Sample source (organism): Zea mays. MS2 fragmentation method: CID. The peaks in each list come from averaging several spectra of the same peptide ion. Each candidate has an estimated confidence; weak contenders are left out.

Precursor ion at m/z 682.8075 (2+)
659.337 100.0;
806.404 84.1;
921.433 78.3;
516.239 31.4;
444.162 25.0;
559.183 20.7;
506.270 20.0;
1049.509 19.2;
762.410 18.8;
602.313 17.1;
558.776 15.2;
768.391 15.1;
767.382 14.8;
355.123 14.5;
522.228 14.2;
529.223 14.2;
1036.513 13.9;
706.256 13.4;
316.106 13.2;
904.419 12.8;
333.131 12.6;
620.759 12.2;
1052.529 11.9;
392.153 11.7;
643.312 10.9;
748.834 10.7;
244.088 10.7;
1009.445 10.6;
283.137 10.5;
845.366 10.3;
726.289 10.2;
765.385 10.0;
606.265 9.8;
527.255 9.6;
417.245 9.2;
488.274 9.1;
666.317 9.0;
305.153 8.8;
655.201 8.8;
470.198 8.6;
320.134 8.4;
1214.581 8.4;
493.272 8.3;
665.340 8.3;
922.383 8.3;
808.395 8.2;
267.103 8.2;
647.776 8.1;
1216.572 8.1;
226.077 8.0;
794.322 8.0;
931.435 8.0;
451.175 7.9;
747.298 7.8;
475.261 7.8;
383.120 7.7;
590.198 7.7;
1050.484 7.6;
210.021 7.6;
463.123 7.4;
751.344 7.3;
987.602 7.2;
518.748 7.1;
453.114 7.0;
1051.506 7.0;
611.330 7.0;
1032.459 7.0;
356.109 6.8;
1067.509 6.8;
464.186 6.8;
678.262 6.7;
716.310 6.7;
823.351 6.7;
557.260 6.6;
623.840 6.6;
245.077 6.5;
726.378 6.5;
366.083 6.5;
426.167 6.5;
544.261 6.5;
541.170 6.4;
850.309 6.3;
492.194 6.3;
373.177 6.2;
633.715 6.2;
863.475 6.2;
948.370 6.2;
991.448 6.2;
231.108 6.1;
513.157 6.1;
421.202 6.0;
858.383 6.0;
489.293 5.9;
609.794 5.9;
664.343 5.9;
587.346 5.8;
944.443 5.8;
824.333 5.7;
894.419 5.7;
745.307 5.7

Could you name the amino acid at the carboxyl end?
R (arginine).

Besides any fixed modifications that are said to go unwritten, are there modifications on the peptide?
No, none to report.

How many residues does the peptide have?
Number of residues: 12.

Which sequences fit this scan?
ADEQDFGNALER
Certainty: 99%
Close rivals: -

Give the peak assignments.
659.337 y6+
806.404 y7+
921.433 y8+
516.239 y9-H2O++
444.162 b4+
559.183 b5+
1049.509 y9+
602.313 y5+
706.256 b6+
316.106 b3+
904.419 y8-NH3+
417.245 y3+
488.274 y4+
1032.459 y9-NH3+
678.262 a6+
426.167 b4-H2O+
541.170 b5-H2O+
948.370 b9+

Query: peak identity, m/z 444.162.
At m/z 444.162: b4+, corresponding to the first 4 residues (ADEQ), charge 1+.

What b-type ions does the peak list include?
b3, b4, b5, b6 and b9.

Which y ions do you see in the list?
y3, y4, y5, y6, y7, y8 and y9.